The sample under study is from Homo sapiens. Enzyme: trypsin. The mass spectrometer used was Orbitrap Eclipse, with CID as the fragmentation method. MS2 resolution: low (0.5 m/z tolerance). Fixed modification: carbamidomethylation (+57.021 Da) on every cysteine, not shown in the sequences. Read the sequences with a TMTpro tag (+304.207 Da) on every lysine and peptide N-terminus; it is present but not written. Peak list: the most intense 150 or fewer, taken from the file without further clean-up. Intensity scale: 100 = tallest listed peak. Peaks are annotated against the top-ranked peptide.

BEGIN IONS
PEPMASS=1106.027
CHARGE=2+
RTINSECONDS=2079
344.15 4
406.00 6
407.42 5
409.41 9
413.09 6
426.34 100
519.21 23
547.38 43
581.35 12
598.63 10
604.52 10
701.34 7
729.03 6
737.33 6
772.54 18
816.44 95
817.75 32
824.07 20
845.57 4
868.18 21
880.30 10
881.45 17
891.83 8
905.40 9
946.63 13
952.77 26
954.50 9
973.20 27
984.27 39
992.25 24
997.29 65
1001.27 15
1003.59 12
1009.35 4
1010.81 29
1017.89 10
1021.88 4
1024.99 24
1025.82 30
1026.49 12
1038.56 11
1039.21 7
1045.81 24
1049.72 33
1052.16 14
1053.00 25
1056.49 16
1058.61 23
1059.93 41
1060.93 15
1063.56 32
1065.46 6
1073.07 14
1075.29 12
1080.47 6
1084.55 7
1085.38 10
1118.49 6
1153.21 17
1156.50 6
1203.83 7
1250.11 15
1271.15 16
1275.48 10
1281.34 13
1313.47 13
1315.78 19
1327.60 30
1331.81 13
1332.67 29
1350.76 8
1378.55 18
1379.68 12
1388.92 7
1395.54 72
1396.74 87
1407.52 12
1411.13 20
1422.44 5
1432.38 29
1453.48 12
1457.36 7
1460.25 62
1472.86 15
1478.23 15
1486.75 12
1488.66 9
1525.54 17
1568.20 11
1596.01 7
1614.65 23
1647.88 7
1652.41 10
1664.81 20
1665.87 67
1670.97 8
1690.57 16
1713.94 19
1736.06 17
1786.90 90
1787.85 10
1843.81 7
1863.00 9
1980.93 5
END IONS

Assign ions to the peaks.
426.34 y4
880.30 y10
1009.35 y11
1080.47 y12
1395.54 y15
1664.81 y18
547.38 b2
604.52 b3
701.34 b4
816.44 b5
1331.81 b10
1670.97 b15
581.35 y6-NH3
1378.55 y15-NH3
1647.88 y18-NH3
1596.01 b14-H2O
519.21 a2
845.57 a6
1379.68 y15-NH3 isotope

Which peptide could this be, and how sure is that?
#1 ELGPDGEEAEGPGAGDGPPR (0.99)

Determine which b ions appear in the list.
b2, b3, b4, b5, b10 and b15.

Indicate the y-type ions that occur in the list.
y4, y10, y11, y12, y15 and y18.

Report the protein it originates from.
Negative elongation factor E (NELFE, P18615), residues 145 to 164.

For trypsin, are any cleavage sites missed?
No missed sites.